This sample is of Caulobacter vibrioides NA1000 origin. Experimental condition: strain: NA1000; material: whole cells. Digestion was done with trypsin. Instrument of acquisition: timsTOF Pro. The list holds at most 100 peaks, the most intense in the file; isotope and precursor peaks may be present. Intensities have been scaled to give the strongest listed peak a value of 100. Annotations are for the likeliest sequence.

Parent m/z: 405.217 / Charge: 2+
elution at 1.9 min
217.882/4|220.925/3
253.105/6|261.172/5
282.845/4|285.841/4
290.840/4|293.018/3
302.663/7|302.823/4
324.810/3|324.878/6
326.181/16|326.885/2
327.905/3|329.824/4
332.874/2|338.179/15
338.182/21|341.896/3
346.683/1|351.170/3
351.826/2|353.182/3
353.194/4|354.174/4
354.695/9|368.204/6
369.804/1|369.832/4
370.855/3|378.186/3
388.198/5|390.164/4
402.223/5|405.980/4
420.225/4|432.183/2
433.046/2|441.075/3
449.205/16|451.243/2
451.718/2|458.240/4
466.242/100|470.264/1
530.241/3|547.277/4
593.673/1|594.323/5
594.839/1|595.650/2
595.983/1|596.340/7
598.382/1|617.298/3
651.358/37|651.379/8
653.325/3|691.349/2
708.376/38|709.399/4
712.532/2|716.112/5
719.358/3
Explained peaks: 338.182 [y2]; 466.242 [y3]; 651.358 [y5]; 326.181 [y5++]; 708.376 [y6]; 354.695 [y6++]; 691.349 [y6-NH3]; 617.298 [b6-H2O]; 420.225 [int(KQY)]
Assignment: TGGKQYR (85%); or none of these (15%)
PTMs: none | Calculated mass: 808.4192 Da | Share of listed intensity explained: 52% | Cleavages seen: 4 of 6 | Species: Caulobacter vibrioides | Neutral mass: 808.419 Da